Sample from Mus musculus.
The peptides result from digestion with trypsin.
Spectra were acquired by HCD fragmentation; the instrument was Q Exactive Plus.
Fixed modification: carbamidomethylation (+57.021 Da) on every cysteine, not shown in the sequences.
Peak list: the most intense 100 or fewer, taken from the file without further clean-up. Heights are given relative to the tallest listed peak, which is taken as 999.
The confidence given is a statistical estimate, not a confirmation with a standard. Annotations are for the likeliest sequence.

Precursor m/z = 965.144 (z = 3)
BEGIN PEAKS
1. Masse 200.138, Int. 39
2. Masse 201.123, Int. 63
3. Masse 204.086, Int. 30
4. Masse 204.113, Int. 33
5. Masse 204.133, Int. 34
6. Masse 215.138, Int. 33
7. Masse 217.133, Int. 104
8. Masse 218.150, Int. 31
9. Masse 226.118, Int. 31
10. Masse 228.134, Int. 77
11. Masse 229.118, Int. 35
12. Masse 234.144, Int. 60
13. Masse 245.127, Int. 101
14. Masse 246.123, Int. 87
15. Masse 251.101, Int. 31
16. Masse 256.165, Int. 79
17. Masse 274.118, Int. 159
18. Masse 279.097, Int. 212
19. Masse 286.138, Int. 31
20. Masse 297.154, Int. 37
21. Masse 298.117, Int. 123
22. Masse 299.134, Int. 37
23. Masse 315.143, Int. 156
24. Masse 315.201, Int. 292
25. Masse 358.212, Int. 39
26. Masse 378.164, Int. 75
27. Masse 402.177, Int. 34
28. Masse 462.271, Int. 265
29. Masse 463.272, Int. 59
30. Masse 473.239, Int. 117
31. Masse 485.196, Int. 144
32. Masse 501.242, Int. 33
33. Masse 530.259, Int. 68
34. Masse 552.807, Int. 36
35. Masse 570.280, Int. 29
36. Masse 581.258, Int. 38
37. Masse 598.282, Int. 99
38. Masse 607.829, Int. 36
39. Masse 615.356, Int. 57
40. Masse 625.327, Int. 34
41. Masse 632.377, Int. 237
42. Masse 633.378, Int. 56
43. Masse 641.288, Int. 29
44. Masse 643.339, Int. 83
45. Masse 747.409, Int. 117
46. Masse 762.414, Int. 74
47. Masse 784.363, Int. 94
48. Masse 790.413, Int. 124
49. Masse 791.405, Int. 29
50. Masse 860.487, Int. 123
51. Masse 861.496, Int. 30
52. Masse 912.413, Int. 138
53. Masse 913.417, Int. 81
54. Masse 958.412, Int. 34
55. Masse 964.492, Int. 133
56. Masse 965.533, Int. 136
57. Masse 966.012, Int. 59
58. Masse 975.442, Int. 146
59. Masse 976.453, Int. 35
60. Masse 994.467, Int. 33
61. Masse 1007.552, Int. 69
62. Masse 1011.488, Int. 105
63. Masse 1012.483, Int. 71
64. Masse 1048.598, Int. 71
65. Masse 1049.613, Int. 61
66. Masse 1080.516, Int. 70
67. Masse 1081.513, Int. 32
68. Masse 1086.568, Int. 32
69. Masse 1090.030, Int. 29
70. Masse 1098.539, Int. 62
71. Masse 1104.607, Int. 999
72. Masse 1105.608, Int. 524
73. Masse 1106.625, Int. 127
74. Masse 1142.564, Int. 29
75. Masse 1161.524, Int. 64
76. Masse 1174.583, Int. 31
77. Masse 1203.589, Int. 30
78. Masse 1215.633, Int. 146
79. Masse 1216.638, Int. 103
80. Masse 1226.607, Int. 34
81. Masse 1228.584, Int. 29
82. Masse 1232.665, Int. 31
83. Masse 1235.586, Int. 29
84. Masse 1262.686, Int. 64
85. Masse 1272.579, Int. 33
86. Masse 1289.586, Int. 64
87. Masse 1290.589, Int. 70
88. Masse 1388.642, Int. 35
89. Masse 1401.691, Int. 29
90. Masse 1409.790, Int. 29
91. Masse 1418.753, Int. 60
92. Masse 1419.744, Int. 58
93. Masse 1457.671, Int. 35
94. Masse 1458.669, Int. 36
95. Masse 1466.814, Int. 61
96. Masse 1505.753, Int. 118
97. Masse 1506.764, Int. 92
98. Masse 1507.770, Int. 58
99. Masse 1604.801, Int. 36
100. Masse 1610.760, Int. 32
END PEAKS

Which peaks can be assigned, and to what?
[(1104.607, "y10"), (1105.608, "y10 13C"), (315.201, "y3"), (462.271, "y4"), (632.377, "y6"), (279.097, "b2"), (274.118, "int(SW)"), (315.143, "int(WQ)"), (1215.633, "y11-NH3"), (975.442, "b9"), (485.196, "int(PSNGE)"), (860.487, "y8"), (1505.753, "y13"), (747.409, "y7"), (473.239, "int(PFLD)"), (217.133, "int(PF-CO)"), (1216.638, "y11-NH3 13C"), (245.127, "int(PF)"), (598.282, "int(PSNGEL)"), (1506.764, "y13 13C"), (246.123, "int(SW-CO)"), (228.134, "int(QV)"), (378.164, "b3"), (1290.589, "b11 13C"), (1007.552, "y9"), (530.259, "int(PFLDG)"), (1289.586, "b11"), (1161.524, "b10"), (201.123, "y2-NH3"), (1418.753, "y12"), (463.272, "y4 13C"), (1507.770, "y13 13C2"), (615.356, "y6-NH3"), (633.378, "y6 13C"), (358.212, "int(PFL)"), (200.138, "y2-H2O"), (299.134, "int(PSN)"), (607.829, "y11-H2O++"), (1458.669, "b13-NH3"), (552.807, "y10++"), (229.118, "int(LD)"), (1457.671, "b13-H2O"), (976.453, "b9 13C"), (1388.642, "b12"), (958.412, "b9-NH3"), (402.177, "int(SWQ)"), (501.242, "int(WQVS)"), (218.150, "y2"), (226.118, "int(QP)"), (251.101, "a2"), (286.138, "int(LDG)"), (1232.665, "y11"), (861.496, "y8 13C")]

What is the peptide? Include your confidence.
* YDVPSNGELWQVSWQPFLDGIFPAK, 99%

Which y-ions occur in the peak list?
y2, y3, y4, y6, y7, y8, y9, y10, y11, y12 and y13.

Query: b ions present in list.
b2, b3, b9, b10, b11 and b12.

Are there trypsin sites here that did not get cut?
There are none.

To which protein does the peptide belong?
Eukaryotic translation initiation factor 2A (Eif2a, Q8BJW6), residues 400 to 424.